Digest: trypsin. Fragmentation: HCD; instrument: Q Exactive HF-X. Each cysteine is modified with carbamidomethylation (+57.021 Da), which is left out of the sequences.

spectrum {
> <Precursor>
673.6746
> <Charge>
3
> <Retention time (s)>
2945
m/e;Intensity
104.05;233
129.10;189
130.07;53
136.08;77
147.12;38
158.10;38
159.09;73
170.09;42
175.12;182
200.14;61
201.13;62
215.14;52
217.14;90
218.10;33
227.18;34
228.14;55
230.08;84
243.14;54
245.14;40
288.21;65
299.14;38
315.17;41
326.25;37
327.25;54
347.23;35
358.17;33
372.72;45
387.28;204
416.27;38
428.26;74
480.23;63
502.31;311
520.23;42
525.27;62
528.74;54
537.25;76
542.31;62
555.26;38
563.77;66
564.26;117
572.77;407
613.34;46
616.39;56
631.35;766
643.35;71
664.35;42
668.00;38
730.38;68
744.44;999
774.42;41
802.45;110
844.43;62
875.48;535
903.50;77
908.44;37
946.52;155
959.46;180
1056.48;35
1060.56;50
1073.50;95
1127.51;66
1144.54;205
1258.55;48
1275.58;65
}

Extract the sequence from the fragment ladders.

The precursor, m/z 673.6746 with charge state 3+, has neutral mass 2018.002 Da.

Beginning at water plus a proton (19.018), read the y ions from the C-terminus:
y1 175.12: +156.10 = R
y2 288.21: +113.09 = L/I
y3 387.28: +99.07 = V
y4 502.31: +115.03 = D
y5 631.35: +129.04 = E
y6 744.44: +113.09 = L/I
y7 875.48: +131.04 = M
y8 946.52: +71.04 = A
y9 1060.56: +114.04 = N
Last y ion to MH+: 958.45 = a stretch of undetermined residues

b ions read from the N-terminal end; the starting point is a proton (1.007):
b2 200.14: +199.13 = a gap that may be A + K (this step gives no order)
b3 315.17: +115.03 = D
b4 428.26: +113.09 = L/I
b5 542.31: +114.05 = N
b6 643.35: +101.04 = T
b7 730.38: +87.03 = S
b8 844.43: +114.05 = N
b9 959.46: +115.03 = D
b10 1073.50: +114.04 = N
b11 1144.54: +71.04 = A
b12 1275.58: +131.04 = M

What the steps support is [gap 199.13]DLNTSNDNAMLEDVLR; they leave the rest open. I and L are not distinguished.

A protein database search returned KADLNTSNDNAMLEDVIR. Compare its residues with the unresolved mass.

KA accounts for the 199.13 gap (calc. 199.132).
Total: 2017.974 Da calculated, 2018.002 Da from the precursor.

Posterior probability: 99%
Matched peaks:
744.44 y6+
631.35 y5+
875.48 y7+
572.77 b11++
502.31 y4+
104.05 Imm-M
1144.54 b11+
387.28 y3+
175.12 y1+
959.46 b9+
946.52 y8+
564.26 b11-NH3++
1073.50 b10+
217.14 internal-ML-CO
230.08 internal-ND
537.25 b10++
428.26 b4+
643.35 b6+
730.38 b7+
1127.51 b11-NH3+
563.77 b11-H2O++
288.21 y2+
1275.58 b12+
480.23 b9++
844.43 b8+
542.31 b5+
525.27 b5-NH3+
200.14 b2+
228.14 internal-LN
528.74 b10-NH3++
243.14 internal-LE
215.14 internal-LE-CO
1060.56 y9+
1258.55 b12-NH3+
613.34 y5-H2O+
372.72 y6++
315.17 b3+
245.14 internal-ML
668.00 precursor-NH3+++
158.10 y1-NH3+
1056.48 b10-NH3+
358.17 internal-LED